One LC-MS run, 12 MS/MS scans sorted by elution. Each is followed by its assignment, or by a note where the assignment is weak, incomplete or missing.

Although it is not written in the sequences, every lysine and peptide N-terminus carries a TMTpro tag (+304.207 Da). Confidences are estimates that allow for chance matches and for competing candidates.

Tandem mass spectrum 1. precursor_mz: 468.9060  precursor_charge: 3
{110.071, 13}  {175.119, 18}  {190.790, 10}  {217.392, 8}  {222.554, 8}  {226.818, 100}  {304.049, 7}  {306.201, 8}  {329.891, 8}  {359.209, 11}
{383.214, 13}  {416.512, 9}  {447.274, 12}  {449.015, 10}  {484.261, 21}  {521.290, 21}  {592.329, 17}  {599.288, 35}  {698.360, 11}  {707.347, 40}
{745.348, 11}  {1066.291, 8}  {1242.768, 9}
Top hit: SQ(deam)ADVDTAHR (0.98)
Monoisotopic mass: 1403.6966 Da
Precursor mass error: -0.3 ppm
Bond coverage: 7 of 9
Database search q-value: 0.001
Order not shown by the fragments: S1-Q2, A8-H9
Explained peaks:
- 110.071: Imm-H
- 175.119: y1
- 383.214: y3
- 484.261: y4
- 521.290: b2
- 592.329: b3
- 599.288: y5
- 698.360: y6
- 707.347: b4

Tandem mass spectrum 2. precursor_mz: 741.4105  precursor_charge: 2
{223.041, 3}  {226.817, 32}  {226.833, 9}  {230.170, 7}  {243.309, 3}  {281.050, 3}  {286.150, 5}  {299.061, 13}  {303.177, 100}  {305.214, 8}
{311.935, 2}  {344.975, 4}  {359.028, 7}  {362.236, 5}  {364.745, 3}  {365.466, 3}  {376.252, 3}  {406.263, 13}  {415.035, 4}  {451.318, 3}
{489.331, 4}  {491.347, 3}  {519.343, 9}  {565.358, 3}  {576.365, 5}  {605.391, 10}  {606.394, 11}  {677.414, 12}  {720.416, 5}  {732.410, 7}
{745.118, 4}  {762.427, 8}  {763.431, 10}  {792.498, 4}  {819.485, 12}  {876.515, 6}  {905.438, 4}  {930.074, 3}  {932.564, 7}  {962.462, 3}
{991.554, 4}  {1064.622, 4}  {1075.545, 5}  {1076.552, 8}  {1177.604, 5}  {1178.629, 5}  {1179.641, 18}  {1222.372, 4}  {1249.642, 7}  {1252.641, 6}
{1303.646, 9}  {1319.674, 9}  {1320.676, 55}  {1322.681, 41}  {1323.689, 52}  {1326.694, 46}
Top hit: TLGSGVIMDQR selected as M+1 (0.99)
Monoisotopic mass: 1479.8040 Da
Bond coverage: 7 of 10
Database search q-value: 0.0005
Order not shown by the fragments: S4-G5, M8-D9, Q10-R11
Explained peaks:
- 286.150: y2-NH3
- 303.177: y2
- 305.214: intact tag
- 406.263: b1
- 491.347: a2
- 519.343: b2
- 576.365: b3
- 720.416: b5
- 819.485: b6
- 905.438: y8
- 932.564: b7
- 962.462: y9
- 1075.545: y10
- 1076.552: y10 isotope
- 1178.629: b9
- 1179.641: b9 isotope

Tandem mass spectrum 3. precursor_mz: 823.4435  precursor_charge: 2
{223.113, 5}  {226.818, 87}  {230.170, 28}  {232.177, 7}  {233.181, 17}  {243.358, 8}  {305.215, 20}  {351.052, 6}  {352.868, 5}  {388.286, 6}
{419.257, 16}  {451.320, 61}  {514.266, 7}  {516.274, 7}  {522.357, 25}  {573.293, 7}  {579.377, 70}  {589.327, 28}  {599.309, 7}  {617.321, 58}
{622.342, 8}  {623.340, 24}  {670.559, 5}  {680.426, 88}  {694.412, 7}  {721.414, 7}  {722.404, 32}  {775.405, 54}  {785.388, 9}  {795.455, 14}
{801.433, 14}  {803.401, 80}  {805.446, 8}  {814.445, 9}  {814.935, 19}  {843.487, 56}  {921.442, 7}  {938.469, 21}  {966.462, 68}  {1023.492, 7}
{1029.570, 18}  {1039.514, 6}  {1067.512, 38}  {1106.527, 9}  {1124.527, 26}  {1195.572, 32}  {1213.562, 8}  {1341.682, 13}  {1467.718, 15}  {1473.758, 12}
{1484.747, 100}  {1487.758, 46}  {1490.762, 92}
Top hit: D(-h2o)NTWYTGAK (0.80); DNT(-h2o)WYTGAK (0.05)
Explained peaks under the best match:
- 305.215: intact tag
- 451.320: y1
- 516.274: b2
- 522.357: y2
- 579.377: y3
- 589.327: a3
- 599.309: b3-H2O
- 617.321: b3
- 680.426: y4
- 775.405: a4
- 785.388: b4-H2O
- 803.401: b4
- 814.445: parent-H2O 2+
- 814.935: parent-NH3 2+
- 843.487: y5
- 938.469: a5
- 966.462: b5
- 1029.570: y6
- 1039.514: a6
- 1067.512: b6
- 1106.527: b7-H2O
- 1124.527: b7
- 1195.572: b8

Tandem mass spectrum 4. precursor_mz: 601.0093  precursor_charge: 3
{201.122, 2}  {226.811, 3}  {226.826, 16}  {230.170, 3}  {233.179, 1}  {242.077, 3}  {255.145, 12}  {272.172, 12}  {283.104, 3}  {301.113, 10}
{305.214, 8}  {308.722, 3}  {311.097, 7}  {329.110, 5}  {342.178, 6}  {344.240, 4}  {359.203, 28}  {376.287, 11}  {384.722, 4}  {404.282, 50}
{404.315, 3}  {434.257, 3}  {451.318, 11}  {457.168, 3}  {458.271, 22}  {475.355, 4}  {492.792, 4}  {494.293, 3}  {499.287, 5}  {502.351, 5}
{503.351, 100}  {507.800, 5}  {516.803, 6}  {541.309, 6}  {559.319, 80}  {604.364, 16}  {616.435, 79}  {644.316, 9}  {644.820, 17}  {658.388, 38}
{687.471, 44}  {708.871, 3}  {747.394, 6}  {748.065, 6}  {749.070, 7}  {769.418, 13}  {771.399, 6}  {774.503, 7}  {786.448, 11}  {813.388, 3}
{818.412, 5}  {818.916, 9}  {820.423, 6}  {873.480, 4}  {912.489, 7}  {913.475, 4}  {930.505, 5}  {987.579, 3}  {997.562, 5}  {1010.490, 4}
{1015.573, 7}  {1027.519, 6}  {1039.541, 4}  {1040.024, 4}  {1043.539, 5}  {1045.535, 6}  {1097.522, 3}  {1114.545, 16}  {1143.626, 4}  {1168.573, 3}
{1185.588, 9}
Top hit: VVLASN(-nh3)GSQVTVSPR (0.75)
Explained peaks:
- 201.122: internal VT
- 242.077: internal SN(-nh3)G
- 255.145: y2-NH3
- 272.172: y2
- 305.214: intact tag
- 329.110: internal SN(-nh3)GS
- 342.178: y3-NH3
- 359.203: y3
- 376.287: a1
- 384.722: y7-H2O 2+
- 404.282: b1
- 458.271: y4
- 475.355: a2
- 503.351: b2
- 541.309: y5-H2O
- 559.319: y5
- 616.435: b3
- 658.388: y6
- 687.471: b4
- 769.418: y7-NH3
- 774.503: b5
- 786.448: y7
- 873.480: y8
- 912.489: y9-H2O
- 913.475: y9-NH3
- 930.505: y9
- 987.579: a8
- 997.562: b8-H2O
- 1010.490: y10-NH3
- 1015.573: b8
- 1027.519: y10
- 1097.522: y11-NH3
- 1114.545: y11
- 1143.626: b9
- 1185.588: y12

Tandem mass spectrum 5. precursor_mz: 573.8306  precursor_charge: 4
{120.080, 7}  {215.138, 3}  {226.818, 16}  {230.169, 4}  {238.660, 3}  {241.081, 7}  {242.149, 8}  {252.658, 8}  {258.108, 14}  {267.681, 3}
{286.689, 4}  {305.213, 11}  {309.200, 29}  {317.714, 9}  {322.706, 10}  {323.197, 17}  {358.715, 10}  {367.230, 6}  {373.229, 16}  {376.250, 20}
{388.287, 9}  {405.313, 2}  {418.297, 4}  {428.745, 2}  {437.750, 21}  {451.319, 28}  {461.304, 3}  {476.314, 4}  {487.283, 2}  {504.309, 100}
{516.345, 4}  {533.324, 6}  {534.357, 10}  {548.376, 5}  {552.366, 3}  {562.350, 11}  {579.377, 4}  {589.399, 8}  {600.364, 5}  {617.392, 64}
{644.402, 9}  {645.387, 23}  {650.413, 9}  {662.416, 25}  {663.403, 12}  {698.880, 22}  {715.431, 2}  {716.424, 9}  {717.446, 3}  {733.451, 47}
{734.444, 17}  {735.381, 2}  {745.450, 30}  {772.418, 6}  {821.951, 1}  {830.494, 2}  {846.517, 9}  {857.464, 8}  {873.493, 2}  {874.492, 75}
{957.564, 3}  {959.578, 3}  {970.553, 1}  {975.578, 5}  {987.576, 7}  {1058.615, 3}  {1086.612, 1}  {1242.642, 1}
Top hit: LDSN(deam)GGKDFVAQK (0.85)
Monoisotopic mass: 2291.2943 Da
Precursor mass error: -0.4 ppm
Bond coverage: 8 of 12
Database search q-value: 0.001
Protein match: Putative signal peptide protein containing LysM motif (Bd2473, Q6MKC8)
Order not shown by the fragments: S3-N4, G5-D8
Explained peaks:
- 120.080: Imm-F
- 305.213: intact tag
- 418.297: b1
- 451.319: y1
- 533.324: b2
- 562.350: y2-NH3
- 579.377: y2
- 650.413: y3
- 698.880: b8 2+
- 735.381: b4
- 772.418: b9 2+
- 821.951: b10 2+
- 857.464: b11 2+

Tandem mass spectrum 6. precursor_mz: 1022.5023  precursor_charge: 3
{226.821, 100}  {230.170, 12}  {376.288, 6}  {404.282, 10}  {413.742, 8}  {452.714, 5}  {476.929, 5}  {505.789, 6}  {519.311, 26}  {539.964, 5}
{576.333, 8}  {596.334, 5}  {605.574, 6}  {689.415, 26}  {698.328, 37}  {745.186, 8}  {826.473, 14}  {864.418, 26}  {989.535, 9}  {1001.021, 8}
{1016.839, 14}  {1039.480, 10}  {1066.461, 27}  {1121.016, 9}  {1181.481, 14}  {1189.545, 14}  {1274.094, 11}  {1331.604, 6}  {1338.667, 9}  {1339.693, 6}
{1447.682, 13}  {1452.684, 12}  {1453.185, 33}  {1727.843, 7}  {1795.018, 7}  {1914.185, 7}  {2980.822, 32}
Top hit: VDGLHYFSDNKDVD(-h2o)GDQTYMR (0.40); VDGLHYFSDNKDVDGD(-h2o)QTYMR (0.40)
Explained peaks under the best match:
- 376.288: a1
- 404.282: b1
- 413.742: b5 2+
- 519.311: b2
- 576.333: b3
- 689.415: b4
- 698.328: y5
- 826.473: b5
- 864.418: y12 2+
- 989.535: b6
- 1016.839: parent-NH3 3+
- 1066.461: y9
- 1181.481: y10
- 1274.094: y19 2+
- 1331.604: y20 2+
- 1338.667: b9
- 1452.684: b10
- 1727.843: y12

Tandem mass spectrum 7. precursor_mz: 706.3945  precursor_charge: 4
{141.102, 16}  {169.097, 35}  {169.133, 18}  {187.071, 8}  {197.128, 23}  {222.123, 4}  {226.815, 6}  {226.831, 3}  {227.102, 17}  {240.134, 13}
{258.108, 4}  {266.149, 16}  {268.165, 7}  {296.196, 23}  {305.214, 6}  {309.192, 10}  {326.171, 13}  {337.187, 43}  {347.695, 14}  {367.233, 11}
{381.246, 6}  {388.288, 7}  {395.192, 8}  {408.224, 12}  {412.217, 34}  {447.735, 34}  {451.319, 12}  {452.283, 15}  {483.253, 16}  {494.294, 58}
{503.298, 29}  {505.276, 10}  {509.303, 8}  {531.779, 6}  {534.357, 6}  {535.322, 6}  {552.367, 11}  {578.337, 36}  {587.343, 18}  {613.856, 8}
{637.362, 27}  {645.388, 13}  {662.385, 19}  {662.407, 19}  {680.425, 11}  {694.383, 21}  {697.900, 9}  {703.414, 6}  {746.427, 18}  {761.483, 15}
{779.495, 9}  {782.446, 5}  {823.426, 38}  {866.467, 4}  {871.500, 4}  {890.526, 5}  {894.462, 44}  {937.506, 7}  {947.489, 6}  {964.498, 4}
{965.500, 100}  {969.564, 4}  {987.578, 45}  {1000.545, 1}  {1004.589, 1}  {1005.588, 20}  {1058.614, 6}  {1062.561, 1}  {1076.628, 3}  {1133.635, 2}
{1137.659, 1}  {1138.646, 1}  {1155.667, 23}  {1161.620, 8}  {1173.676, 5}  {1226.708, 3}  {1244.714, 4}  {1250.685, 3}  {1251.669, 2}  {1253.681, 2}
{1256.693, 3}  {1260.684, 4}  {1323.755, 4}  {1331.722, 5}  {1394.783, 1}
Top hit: unidentified

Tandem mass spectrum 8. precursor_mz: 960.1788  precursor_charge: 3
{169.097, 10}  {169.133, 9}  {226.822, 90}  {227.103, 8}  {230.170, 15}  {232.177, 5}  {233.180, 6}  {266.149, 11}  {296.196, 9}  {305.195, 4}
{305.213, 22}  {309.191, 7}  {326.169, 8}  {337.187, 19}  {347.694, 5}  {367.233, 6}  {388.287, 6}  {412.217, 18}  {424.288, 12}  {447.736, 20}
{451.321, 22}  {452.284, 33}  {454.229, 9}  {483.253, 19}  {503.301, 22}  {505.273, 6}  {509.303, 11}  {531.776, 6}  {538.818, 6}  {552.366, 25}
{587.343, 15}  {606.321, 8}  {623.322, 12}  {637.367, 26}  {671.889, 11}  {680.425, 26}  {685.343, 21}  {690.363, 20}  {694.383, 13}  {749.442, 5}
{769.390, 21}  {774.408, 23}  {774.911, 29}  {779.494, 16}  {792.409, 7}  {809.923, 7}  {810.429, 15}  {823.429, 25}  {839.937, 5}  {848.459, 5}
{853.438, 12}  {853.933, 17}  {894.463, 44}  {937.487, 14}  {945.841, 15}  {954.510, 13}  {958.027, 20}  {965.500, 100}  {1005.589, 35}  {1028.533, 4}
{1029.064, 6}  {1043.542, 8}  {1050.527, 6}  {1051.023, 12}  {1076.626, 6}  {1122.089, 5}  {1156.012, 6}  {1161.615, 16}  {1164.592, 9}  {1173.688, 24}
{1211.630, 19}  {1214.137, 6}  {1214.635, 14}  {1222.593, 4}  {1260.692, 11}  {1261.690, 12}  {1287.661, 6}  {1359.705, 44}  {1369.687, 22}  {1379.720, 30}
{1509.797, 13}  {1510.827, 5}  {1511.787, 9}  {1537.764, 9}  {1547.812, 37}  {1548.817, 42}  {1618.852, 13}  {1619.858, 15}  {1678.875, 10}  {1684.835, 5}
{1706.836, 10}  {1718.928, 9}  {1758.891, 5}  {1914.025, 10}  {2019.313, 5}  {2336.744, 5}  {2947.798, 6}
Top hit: no reliable match

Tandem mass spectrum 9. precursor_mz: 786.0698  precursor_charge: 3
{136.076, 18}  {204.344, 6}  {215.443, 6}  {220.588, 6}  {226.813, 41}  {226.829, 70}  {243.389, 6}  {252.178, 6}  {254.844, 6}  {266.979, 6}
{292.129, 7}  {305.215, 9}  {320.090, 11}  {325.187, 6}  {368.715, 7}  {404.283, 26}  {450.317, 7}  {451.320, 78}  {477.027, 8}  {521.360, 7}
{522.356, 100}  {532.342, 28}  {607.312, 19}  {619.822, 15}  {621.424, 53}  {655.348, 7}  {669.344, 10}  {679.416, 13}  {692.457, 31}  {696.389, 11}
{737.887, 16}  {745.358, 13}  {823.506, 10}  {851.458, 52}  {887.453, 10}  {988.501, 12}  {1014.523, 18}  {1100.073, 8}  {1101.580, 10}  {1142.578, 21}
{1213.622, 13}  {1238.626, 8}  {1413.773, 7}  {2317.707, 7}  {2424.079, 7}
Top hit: VQFGDYQAN(deam)GM(ox)MAVAK selected as M+1 (0.80); VQFGDYQANGM(ox)MAVAK selected as M+2 (0.05)
Explained peaks under the best match:
- 136.076: Imm-Y
- 292.129: internal YQ
- 305.215: intact tag
- 320.090: internal N(deam)GM(ox)
- 404.283: b1
- 451.320: y1
- 522.356: y2
- 532.342: b2
- 607.312: y9 2+
- 621.424: y3
- 679.416: b3
- 692.457: y4
- 823.506: y5
- 851.458: b5
- 1014.523: b6
- 1142.578: b7
- 1213.622: b8

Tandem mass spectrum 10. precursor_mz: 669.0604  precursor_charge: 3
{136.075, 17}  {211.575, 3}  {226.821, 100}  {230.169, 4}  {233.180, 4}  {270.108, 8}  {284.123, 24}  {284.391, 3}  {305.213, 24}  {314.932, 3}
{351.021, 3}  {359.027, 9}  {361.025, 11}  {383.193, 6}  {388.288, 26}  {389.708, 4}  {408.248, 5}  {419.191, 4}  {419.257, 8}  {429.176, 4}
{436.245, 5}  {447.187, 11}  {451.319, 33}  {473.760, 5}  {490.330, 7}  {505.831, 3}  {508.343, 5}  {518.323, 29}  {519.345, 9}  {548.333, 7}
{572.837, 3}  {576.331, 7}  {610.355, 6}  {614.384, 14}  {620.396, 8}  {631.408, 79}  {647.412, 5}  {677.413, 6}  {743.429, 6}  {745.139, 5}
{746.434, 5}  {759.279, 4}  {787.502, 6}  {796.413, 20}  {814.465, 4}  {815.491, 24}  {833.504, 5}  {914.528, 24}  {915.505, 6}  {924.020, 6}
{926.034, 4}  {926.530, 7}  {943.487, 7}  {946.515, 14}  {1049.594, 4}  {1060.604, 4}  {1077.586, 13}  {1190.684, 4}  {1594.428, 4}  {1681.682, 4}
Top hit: GGVIPGEYIPAVD(-h2o)K (0.90)
Monoisotopic mass: 2004.1541 Da
Precursor mass error: +2.6 ppm
Bond coverage: 9 of 13
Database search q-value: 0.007
Order not shown by the fragments: G1-G2, P5-E7, P10-A11
Explained peaks:
- 136.075: Imm-Y
- 284.123: internal PGE
- 305.213: intact tag
- 408.248: y5 2+
- 419.257: b2
- 447.187: internal PGEY
- 451.319: y1
- 490.330: a3
- 518.323: b3
- 548.333: y2
- 631.408: b4
- 647.412: y3
- 815.491: y5
- 914.528: b7
- 1049.594: a8
- 1077.586: b8
- 1190.684: b9

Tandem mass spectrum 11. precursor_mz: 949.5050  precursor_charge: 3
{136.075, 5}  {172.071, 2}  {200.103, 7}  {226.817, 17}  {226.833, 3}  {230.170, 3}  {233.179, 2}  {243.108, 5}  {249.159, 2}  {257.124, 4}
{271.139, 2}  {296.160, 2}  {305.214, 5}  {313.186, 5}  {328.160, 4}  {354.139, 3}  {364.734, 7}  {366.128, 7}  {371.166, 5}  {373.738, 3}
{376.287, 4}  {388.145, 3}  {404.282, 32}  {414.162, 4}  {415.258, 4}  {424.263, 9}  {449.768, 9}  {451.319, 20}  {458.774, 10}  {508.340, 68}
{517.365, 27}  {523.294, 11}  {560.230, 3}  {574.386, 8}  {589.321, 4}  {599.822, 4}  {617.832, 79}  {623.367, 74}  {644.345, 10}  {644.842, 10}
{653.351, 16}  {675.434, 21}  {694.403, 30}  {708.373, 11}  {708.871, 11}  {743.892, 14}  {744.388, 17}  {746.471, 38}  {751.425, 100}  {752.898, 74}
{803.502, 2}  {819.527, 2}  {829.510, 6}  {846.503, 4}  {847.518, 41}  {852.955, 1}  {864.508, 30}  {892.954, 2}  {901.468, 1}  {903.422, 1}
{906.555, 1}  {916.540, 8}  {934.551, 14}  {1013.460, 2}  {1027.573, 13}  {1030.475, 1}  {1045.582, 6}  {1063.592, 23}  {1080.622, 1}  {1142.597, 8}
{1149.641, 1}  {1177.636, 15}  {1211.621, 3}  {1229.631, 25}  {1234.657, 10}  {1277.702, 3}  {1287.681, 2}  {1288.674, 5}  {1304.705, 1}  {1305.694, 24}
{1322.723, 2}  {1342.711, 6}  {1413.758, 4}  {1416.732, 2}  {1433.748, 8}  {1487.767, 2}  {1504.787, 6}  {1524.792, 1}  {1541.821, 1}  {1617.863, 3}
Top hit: VIGTATSENGAQAISDYLGAN(deam)GK (0.99)
Monoisotopic mass: 2845.4955 Da
Precursor mass error: -0.8 ppm
Bond coverage: 22 of 22
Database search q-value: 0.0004
Order not shown by the fragments: none
Explained peaks:
- 136.075: Imm-Y
- 172.071: internal NG
- 200.103: internal AQ
- 243.108: internal NGA
- 257.124: internal GAQ
- 271.139: internal AQA
- 305.214: intact tag
- 313.186: internal QAI
- 328.160: internal GAQA
- 366.128: internal SDY
- 371.166: internal NGAQ
- 376.287: a1
- 388.145: internal SENG
- 404.282: b1
- 451.319: y1
- 508.340: y2
- 517.365: b2
- 574.386: b3
- 623.367: y3
- 675.434: b4
- 694.403: y4
- 746.471: b5
- 751.425: y5
- 819.527: a6
- 829.510: b6-H2O
- 847.518: b6
- 864.508: y6
- 906.555: a7
- 916.540: b7-H2O
- 934.551: b7
- 1027.573: y7
- 1045.582: b8-H2O
- 1063.592: b8
- 1142.597: y8
- 1149.641: a9
- 1177.636: b9
- 1211.621: y9-H2O
- 1229.631: y9
- 1234.657: b10
- 1277.702: a11
- 1287.681: b11-H2O
- 1288.674: b11-NH3
- 1305.694: b11
- 1342.711: y10
- 1413.758: y11
- 1416.732: b12-NH3
- 1433.748: b12
- 1487.767: b13-NH3
- 1504.787: b13
- 1524.792: y12-NH3
- 1541.821: y12
- 1617.863: b14

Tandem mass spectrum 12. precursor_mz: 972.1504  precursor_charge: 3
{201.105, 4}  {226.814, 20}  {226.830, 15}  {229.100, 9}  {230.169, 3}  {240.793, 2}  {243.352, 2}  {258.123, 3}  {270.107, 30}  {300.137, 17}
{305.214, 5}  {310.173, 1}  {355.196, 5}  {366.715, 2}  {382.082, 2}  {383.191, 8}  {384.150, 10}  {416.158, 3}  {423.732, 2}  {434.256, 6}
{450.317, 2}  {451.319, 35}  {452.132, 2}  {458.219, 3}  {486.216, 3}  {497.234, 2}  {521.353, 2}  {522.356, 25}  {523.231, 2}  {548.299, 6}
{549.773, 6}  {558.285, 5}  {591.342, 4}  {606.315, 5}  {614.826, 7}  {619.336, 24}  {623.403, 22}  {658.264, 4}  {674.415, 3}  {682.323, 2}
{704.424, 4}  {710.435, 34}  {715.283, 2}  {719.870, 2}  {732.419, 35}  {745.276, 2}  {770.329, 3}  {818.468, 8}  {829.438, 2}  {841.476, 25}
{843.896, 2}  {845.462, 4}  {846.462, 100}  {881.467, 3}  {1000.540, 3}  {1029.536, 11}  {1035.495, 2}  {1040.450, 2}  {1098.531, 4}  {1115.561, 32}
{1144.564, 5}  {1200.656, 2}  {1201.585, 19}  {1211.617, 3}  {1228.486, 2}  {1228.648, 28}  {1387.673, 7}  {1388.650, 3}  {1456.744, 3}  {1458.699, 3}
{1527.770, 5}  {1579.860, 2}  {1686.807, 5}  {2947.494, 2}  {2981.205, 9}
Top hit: ENALNPGDLPMAWGN(deam)GMMSTAK (0.99)
Monoisotopic mass: 2913.4320 Da
Precursor mass error: -0.9 ppm
Bond coverage: 18 of 21
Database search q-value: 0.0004
Protein match: Prepilin-type N-terminal cleavage/methylation domain-containing protein (Bd2725, Q6MJP5)
Order not shown by the fragments: P6-G7, P10-M11, G16-M17
Explained peaks:
- 201.105: internal PM-CO
- 229.100: internal PM
- 258.123: internal AW
- 270.107: internal PGD
- 300.137: internal PMA
- 305.214: intact tag
- 383.191: internal PGDL
- 384.150: internal NPGD
- 416.158: internal WGN(deam)G
- 434.256: b1
- 451.319: y1
- 486.216: internal PMAW
- 522.356: y2
- 548.299: b2
- 591.342: a3
- 619.336: b3
- 623.403: y3
- 658.264: internal PMAWGN(deam)
- 704.424: a4
- 710.435: y4
- 732.419: b4
- 818.468: a5
- 829.438: b5-NH3
- 841.476: y5
- 843.896: y13 2+
- 846.462: b5
- 1000.540: b7
- 1029.536: y7
- 1098.531: b8-NH3
- 1115.561: b8
- 1144.564: y8
- 1200.656: a9
- 1201.585: y9
- 1211.617: b9-NH3
- 1228.648: b9
- 1387.673: y10
- 1456.744: b11
- 1458.699: y11
- 1527.770: b12
- 1686.807: y13

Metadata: The peptides come from proteins digested with trypsin. Analysis was carried out on Orbitrap Fusion Lumos.